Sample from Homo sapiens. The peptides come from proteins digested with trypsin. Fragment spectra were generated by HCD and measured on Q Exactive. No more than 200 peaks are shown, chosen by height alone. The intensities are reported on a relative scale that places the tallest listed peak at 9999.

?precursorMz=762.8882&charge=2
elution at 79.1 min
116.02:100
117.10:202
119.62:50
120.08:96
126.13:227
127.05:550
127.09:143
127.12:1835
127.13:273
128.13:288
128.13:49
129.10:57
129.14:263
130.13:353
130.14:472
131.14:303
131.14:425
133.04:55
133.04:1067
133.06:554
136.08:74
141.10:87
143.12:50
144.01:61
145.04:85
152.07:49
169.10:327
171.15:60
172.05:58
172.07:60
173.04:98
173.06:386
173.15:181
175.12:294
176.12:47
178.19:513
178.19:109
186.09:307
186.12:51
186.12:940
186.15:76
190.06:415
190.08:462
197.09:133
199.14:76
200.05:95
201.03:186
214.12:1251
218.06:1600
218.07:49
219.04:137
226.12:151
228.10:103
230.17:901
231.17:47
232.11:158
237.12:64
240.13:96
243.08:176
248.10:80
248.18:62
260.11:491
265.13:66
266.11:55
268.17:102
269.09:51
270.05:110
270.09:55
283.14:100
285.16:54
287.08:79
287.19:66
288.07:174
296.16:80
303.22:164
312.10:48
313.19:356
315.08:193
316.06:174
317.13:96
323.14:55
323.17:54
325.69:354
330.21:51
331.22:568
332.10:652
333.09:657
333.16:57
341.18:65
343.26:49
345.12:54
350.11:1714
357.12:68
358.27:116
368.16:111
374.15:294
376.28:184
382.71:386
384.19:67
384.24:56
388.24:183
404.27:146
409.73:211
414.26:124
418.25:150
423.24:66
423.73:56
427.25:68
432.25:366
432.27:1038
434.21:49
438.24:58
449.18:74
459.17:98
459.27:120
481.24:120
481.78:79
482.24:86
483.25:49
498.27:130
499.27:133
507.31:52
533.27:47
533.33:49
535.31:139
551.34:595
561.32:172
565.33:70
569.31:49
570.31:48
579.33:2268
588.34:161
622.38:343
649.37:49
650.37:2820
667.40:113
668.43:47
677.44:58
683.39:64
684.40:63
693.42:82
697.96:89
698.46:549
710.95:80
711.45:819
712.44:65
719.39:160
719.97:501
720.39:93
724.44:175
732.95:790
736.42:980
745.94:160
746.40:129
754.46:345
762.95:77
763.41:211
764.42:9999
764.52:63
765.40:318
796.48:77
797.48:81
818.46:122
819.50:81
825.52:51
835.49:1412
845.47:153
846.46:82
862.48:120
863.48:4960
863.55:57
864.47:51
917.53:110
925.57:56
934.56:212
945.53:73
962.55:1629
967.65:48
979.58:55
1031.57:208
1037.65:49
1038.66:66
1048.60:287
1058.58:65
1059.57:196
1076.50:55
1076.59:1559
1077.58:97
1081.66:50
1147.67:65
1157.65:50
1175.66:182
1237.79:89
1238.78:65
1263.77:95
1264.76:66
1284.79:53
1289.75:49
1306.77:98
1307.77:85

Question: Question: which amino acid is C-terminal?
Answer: Asparagine, symbol N.

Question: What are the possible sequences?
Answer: (tmt)-TTFANVVNVC(cam)GN - 0.99

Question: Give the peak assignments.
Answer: y1 +N (133.06); y2 +G (190.08); y3 +C(cam) (350.11); y4 +V (449.18); b1 +(tmt)-T (331.22); b2 +T (432.27); b3 +F (579.33); b4 +A (650.37); b6 +NV (863.48); b7 +V (962.55); b8 +N (1076.59); b9 +V (1175.66); y2-H2O (172.07); y2-NH3 (173.06); y3-H2O (332.10); y3-NH3 (333.09); b2-H2O (414.26); b3-H2O (561.32); b5-H2O (746.40); b6-H2O (845.47); b6-NH3 (846.46); b7-NH3 (945.53); b8-H2O (1058.58); b8-NH3 (1059.57); b9-H2O (1157.65); a1 (303.22); a2 (404.27); a3 (551.34); a4 (622.38); a6 (835.49); a7 (934.56); a8 (1048.60); a9 (1147.67); internal VV-CO (171.15); internal AN (186.09); internal NV-CO (186.12); internal C(cam)G-CO (190.06); internal VV (199.14); internal NV (214.12); internal C(cam)G (218.06); internal VC(cam)-CO (232.11); internal VC(cam) (260.11); internal ANV (285.16); internal NVV (313.19); internal VC(cam)G (317.13); internal FAN (333.16); internal NVC(cam) (374.15); internal TFAN (434.21); immonium F (120.08); immonium C(cam) (133.04); whole tag (230.17); reporter (126.13); reporter (127.12); reporter (127.13); reporter (128.13); reporter (128.13); reporter (129.14); reporter (130.13); reporter (130.14); reporter (131.14); reporter (131.14); whole tag+i (231.17)

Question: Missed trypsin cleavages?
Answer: Missed cleavages: none.